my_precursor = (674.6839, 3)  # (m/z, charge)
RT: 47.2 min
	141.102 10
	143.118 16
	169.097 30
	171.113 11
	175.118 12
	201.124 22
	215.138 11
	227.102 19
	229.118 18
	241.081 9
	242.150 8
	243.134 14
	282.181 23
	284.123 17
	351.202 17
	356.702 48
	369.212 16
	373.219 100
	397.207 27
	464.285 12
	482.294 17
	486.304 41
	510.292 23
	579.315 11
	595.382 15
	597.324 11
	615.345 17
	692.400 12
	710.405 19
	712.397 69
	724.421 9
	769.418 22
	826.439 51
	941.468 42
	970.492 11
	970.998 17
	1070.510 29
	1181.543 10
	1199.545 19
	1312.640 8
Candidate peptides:
* IDPAISLLEEDGGPELPTR (0.99)
Chemical formula: C88H144N22O32; Theoretical neutral mass: 2021.0317 Da; Error: -0.9 ppm; Explained intensity: 88%; Bond coverage: 15 of 18; From protein: Protein RER1 (NEZAVI_LOCUS12637, A0A9P0MR56); Organism: Nezara viridula
Assigned peaks: 175.12 (y1 +R); 373.22 (y3 +PT); 486.30 (y4 +L); 615.35 (y5 +E); 712.40 (y6 +P); 356.70 (y6 2+); 769.42 (y7 +G); 826.44 (y8 +G); 941.47 (y9 +D); 1070.51 (y10 +E); 1199.55 (y11 +E); 1312.64 (y12 +L); 229.12 (b2 +ID); 397.21 (b4 +PA); 510.29 (b5 +I); 597.32 (b6 +S); 710.41 (b7 +L); 1181.54 (y11-H2O); 579.32 (b6-H2O); 692.40 (b7-H2O); 201.12 (a2); 369.21 (a4); 482.29 (a5); 141.10 (int(PA-CO)); 169.10 (int(PA)); 215.14 (int(LE-CO)); 227.10 (int(PE)); 243.13 (int(LE)); 282.18 (int(PAI)); 284.12 (int(DPA)); 595.38 (int(PAISLL))

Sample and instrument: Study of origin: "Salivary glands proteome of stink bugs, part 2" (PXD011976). The sample material stems from Nezara viridula. Experimental condition: material: salivary glands; sex and stage: mature female; extract: soluble protein extract, trypsin digest. The digest was prepared with trypsin. Which instrument? Q Exactive Plus.